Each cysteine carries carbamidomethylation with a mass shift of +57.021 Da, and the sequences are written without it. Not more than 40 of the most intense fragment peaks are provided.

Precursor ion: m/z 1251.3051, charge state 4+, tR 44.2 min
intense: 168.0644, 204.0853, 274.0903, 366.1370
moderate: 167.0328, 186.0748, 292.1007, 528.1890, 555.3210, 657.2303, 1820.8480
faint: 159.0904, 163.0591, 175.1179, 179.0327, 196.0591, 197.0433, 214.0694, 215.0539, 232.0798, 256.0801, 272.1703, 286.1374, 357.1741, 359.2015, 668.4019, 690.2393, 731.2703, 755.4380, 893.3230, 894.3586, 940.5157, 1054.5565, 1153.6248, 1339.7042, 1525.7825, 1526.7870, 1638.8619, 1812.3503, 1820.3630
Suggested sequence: no confident match
Neutral mass: 5001.191 Da

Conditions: For digestion, trypsin was used. The peptide ions were fragmented by HCD.